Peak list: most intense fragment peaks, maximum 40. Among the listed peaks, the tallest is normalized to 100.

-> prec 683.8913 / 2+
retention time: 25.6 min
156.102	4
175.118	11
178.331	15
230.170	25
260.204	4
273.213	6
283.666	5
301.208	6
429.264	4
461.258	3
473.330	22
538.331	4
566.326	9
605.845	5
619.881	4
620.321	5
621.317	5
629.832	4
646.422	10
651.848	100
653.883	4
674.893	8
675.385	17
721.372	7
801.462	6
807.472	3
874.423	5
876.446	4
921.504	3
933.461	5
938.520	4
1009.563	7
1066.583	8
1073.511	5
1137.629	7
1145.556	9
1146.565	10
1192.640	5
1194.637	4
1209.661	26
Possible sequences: {"[TMT6plex]-AGAHLQGGAK[Lactyl]R": "75%"}
Observed mass: 1365.768 Da
Fragment annotation: 175.118 -> y1 | 230.170 -> tag ion | 273.213 -> a1 | 301.208 -> b1 | 429.264 -> b3 | 461.258 -> b8++ | 538.331 -> a4 | 566.326 -> b4 | 674.893 -> precursor-H2O++ | 675.385 -> precursor-NH3++ | 801.462 -> y7 | 807.472 -> b6 | 921.504 -> b8 | 938.520 -> y8 | 1009.563 -> y9 | 1066.583 -> y10

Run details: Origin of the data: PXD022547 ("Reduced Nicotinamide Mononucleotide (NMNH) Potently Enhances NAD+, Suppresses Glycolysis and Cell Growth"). Species: Homo sapiens. Recorded for this sample: material: cultured cells. The proteins underwent trypsin digestion. Spectra from Orbitrap Fusion Lumos, fragmentation method HCD.